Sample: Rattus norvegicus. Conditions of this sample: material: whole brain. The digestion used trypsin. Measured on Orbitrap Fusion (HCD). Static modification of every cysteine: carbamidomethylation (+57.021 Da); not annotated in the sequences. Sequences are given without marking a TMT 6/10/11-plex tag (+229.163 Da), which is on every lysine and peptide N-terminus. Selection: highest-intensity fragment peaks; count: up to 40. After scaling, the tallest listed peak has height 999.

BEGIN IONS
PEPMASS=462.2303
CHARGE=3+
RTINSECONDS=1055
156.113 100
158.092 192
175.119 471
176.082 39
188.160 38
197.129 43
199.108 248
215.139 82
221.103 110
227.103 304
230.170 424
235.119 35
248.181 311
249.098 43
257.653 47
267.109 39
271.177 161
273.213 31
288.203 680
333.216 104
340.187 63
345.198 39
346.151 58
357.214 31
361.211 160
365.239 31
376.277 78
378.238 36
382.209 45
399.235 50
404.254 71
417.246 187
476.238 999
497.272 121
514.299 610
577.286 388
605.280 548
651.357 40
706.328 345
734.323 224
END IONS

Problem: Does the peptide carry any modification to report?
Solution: No modification to report.

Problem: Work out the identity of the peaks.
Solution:
* 175.12 = y1 +R
* 288.20 = y2 +L
* 417.25 = y3 +E
* 514.30 = y4 +P
* 257.65 = y4^2
* 651.36 = y5 +H
* 361.21 = b1 +M
* 476.24 = b2 +D
* 605.28 = b3 +E
* 734.32 = b4 +E
* 158.09 = y1-17
* 271.18 = y2-17
* 399.24 = y3-18
* 497.27 = y4-17
* 333.22 = a1
* 577.29 = a3
* 706.33 = a4
* 199.11 = int PE-28
* 227.10 = int PE
* 235.12 = int HP
* 249.10 = int EH-18
* 267.11 = int EH
* 340.19 = int PEL
* 230.17 = whole tag

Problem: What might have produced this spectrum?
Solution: MDEEHPELR
Estimated confidence: high, 99%
Runners-up: none

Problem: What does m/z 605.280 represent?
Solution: That peak, m/z 605.280, is b3: the first 3 residues (MDE), charge 1+.

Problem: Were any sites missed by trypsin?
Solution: Zero missed sites.

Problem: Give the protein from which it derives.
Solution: Secernin-1 (Scrn1, Q6AY84), residues 197 to 205.